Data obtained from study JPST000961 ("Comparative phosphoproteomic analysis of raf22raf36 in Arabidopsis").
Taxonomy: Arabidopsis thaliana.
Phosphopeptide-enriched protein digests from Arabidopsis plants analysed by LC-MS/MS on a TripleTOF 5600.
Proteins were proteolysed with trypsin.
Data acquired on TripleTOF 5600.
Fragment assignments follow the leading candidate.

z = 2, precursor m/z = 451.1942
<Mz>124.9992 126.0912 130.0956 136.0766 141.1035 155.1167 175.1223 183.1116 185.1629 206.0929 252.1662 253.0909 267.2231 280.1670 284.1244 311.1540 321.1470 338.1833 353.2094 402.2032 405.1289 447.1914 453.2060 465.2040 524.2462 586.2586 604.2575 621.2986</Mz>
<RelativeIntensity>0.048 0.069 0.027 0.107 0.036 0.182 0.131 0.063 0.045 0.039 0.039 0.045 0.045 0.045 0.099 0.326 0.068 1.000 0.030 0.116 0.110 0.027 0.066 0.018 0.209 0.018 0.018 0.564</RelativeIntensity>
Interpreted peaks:
imm. Y 136.0766
y1 175.1223
b2-H3PO4 183.1116
a2 253.0909
b3-H3PO4 280.1670
int(PAD) 284.1244
y5++ 311.1540
y2 338.1833
p-H3PO4++ 402.2032
int(PADY) 447.1914
y3 453.2060
y4 524.2462
y5 621.2986
Candidate sequences:
- S(+79.97)LPADYR | 99%
Mods: phosphorylation on S1 | Calculated mass: 900.3742 Da | Bonds covered: 5 of 6 | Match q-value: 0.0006 | Observed mass: 900.374 Da | Order not fixed by the main ion series: S1-L2